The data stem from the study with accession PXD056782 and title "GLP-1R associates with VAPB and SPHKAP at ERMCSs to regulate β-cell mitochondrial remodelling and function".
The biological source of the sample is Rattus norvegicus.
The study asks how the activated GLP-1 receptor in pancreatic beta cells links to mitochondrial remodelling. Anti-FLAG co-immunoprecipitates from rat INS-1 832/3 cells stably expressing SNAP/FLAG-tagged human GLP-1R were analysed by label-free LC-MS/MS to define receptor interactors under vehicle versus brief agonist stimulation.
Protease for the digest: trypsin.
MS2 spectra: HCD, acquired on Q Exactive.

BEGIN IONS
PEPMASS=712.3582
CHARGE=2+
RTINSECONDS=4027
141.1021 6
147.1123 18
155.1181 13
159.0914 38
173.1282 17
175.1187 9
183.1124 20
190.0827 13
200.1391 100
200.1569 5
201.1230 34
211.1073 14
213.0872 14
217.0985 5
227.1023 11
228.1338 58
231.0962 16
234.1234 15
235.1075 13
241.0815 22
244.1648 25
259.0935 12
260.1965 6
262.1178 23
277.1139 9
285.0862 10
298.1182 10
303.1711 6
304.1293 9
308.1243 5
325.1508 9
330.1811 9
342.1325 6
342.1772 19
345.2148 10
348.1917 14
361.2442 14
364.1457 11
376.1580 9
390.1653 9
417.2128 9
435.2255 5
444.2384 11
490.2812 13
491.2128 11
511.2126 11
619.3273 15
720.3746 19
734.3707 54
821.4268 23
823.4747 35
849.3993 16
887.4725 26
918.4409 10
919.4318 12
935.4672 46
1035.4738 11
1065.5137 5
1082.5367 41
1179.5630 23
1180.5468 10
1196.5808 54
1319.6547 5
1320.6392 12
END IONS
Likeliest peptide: NLNFNTTEETLK
Est. probability: 0.99
Not ruled out: none close
Modified residues: none; Monoisotopic mass: 1422.6991 Da; Intensity explained: 49%; Bond coverage: 10 of 11; Protein: RNA binding motif protein 19 (Rbm19, A0ABK0LLW4); Taxon: Rattus norvegicus; Neutral mass: 1422.702 Da; Residues whose order the peaks leave open: N1-L2
Peak annotations:
ion	m/z
y1	147.1123
a2	200.1391
b2-NH3	211.1073
internal-TE-H2O	213.0872
b2	228.1338
internal-TE	231.0962
internal-NF-CO	234.1234
y2	260.1965
internal-NF	262.1178
b3-NH3	325.1508
b3	342.1772
y3	361.2442
internal-NFN	376.1580
y4	490.2812
y5	619.3273
y6	720.3746
y7	821.4268
y8-NH3	918.4409
y8	935.4672
y9-NH3	1065.5137
y9	1082.5367
y10-NH3	1179.5630
y10	1196.5808
Likely also present: EEEWDPEYTPK (2+, m/z 711.81): y2 244.1648, b2 259.0935, y3 345.2148, y6 734.3707, y7 849.3993, y8 1035.4738